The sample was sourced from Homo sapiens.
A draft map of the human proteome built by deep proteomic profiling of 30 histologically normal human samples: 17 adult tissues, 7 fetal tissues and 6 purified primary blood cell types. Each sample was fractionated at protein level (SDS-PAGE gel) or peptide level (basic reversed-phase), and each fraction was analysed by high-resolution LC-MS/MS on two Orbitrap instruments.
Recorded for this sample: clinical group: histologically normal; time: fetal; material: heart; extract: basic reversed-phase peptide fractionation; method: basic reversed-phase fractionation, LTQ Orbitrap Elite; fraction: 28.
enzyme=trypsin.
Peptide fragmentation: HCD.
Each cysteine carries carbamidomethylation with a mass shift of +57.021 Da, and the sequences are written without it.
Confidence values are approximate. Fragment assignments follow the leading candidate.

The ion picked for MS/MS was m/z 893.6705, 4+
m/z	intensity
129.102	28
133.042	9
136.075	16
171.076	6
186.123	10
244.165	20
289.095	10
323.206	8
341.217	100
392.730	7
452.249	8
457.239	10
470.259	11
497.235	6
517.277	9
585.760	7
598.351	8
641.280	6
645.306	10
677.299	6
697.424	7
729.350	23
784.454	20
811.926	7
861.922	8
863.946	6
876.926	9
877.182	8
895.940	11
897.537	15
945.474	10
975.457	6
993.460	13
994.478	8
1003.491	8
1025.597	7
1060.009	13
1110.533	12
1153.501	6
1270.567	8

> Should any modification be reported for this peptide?
Yes - oxidation on M21.

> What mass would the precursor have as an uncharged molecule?
Result 3570.653 Da; calc: (m/z − 1.00728) × 4.

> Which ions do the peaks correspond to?
* 129.102 = a2
* 133.042 = imm. C(cam)
* 136.075 = imm. Y
* 186.123 = int(GK)
* 244.165 = y2
* 289.095 = int(CQ)
* 323.206 = y3-18
* 341.217 = y3
* 392.730 = y7^2
* 452.249 = y4-18
* 457.239 = b5
* 470.259 = y4
* 497.235 = b10^2
* 598.351 = y5
* 641.280 = b12^2
* 697.424 = y6
* 729.350 = b8
* 784.454 = y7
* 863.946 = y16-64^2
* 895.940 = y16^2
* 897.537 = y8
* 945.474 = y17^2
* 975.457 = b10-18
* 993.460 = b10
* 994.478 = y18-17^2
* 1025.597 = y9
* 1060.009 = y19^2
* 1110.533 = y20^2
* 1153.501 = b11

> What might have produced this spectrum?
* VGKGDSGQYTCQATNDVGKDM(+15.99)CSAQLSVKEPPK	very high

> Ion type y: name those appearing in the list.
y2, y3, y4, y5, y6, y7, y8, y9, y16, y17, y19 and y20.

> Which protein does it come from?
Titin (TTN, Q8WZ42), residues 7260 to 7292.

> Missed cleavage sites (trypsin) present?
The enzyme failed to cut after K3, K19 and K29, giving a count of 3.